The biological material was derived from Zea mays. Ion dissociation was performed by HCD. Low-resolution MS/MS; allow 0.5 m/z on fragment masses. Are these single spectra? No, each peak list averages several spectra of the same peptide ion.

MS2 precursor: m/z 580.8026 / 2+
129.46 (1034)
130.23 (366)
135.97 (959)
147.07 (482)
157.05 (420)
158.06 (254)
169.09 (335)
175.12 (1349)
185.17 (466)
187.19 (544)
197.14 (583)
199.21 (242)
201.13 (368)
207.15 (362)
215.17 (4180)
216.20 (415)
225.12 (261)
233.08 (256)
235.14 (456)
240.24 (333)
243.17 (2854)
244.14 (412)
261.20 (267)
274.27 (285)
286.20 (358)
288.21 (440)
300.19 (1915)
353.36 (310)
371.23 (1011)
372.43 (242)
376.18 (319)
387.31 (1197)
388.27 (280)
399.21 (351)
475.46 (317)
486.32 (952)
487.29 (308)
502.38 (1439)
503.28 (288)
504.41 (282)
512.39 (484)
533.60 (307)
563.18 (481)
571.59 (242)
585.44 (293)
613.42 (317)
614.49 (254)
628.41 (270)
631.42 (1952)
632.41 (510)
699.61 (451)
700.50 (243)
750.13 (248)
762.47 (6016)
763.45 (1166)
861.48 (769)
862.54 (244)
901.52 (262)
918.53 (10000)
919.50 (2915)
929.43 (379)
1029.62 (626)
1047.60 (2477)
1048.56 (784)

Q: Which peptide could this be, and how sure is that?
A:
1) IEGVMEDVIR, probability 99%

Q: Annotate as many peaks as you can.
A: 175.12: y1+, 215.17: a2+, 225.12: b2-H2O+, 243.17: b2+, 288.21: y2+, 300.19: b3+, 371.23: a4+, 387.31: y3+, 388.27: y3+ 13C, 399.21: b4+, 502.38: y4+, 503.28: y4+ 13C, 512.39: b5-H2O+, 613.42: y5-H2O+, 631.42: y5+, 632.41: y5+ 13C, 762.47: y6+, 763.45: y6+ 13C, 861.48: y7+, 862.54: y7+ 13C, 901.52: y8-NH3+, 918.53: y8+, 919.50: y8+ 13C, 1029.62: y9-H2O+, 1047.60: y9+, 1048.56: y9+ 13C

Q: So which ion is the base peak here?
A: For m/z 918.53, the assignment is y8+: the last 8 residues (GVMEDVIR), charge 1+.

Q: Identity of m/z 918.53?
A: At m/z 918.53 the ion is y8+, which denotes the last 8 residues (GVMEDVIR), charge 1+.

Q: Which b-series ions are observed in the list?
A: b2, b3 and b4.

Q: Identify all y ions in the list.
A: y1, y2, y3, y4, y5, y6, y7, y8 and y9.